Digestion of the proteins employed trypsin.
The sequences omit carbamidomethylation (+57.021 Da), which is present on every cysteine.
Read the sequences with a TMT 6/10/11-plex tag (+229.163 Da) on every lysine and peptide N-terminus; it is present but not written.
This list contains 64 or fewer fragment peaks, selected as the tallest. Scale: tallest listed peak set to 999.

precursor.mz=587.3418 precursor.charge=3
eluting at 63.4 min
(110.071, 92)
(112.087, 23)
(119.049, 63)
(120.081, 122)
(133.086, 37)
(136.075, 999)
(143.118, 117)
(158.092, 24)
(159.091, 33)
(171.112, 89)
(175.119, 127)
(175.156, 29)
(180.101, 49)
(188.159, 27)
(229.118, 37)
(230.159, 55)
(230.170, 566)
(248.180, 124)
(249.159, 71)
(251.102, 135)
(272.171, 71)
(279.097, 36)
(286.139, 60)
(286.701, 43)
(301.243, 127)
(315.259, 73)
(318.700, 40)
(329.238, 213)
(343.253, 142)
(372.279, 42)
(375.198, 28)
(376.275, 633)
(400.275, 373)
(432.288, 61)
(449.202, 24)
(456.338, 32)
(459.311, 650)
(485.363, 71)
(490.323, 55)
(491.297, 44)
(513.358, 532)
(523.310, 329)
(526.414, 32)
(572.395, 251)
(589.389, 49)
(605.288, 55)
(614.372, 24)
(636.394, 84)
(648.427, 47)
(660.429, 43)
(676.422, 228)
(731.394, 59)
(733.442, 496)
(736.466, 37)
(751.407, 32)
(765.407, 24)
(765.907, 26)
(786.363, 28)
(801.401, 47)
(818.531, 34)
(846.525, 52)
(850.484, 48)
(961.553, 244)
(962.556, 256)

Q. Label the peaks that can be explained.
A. 376.275 [y1 +K], 523.310 [y2 +M[+15.9949]], 636.394 [y3 +L], 318.700 [y3^2], 329.238 [b1 +V], 400.275 [b2 +A], 513.358 [b3 +L], 676.422 [b4 +Y], 733.442 [b5 +G], 846.525 [b6 +I], 961.553 [b7 +D], 459.311 [y2-CH4SO], 572.395 [y3-CH4SO], 286.701 [y3-CH4SO^2], 850.484 [y5-CH4SO], 301.243 [a1], 372.279 [a2], 485.363 [a3], 648.427 [a4], 818.531 [a6], 143.118 [int. GI-CO], 171.112 [int. GI], 229.118 [int. ID], 251.102 [int. DY-CO], 279.097 [int. DY], 286.139 [int. GID], 449.202 [int. YGID], 136.075 [Y immonium], 230.170 [cleaved tag], 962.556 [b7 iso1]

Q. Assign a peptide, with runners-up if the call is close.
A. VALYGIDYLM[+15.9949]K
ID confidence: 0.99